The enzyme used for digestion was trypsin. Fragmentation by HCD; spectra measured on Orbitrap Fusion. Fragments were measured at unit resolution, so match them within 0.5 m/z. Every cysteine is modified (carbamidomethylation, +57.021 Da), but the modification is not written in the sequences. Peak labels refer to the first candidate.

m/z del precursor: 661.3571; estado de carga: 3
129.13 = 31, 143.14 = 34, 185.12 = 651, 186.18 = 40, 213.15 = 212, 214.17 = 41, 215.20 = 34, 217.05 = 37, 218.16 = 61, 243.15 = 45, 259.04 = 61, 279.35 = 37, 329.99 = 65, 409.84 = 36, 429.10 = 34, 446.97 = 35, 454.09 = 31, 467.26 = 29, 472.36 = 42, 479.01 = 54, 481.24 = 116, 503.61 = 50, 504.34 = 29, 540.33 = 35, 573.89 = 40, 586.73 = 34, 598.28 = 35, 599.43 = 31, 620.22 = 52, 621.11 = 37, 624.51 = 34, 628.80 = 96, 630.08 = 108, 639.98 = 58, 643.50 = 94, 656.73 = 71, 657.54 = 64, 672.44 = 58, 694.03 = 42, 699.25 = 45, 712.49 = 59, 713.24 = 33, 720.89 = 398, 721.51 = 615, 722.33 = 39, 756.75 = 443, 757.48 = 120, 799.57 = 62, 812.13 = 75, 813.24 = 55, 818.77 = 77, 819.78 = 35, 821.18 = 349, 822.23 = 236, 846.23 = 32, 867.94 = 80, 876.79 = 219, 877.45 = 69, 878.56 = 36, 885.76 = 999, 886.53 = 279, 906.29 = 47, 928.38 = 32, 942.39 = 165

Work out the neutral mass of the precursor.
The value is 1981.049 Da, the product of (m/z − 1.00728) and 3.

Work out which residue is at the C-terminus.
Lysine, written K.

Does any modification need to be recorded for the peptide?
No, there is none to report.

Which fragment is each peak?
y15++ (885.76), a2 (185.12), y13++ (756.75), y12++ (720.89), y14++ (821.18), y15-H2O++ or y15-NH3++ (876.79), b2 (213.15), y16++ (942.39), y12+++ (481.24), y10++ (628.80), y1-H2O (129.13)

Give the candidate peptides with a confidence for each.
{"VIEEAPSPLLDEETRRK": "99%"}

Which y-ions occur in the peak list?
y10, y12, y13, y14, y15 and y16.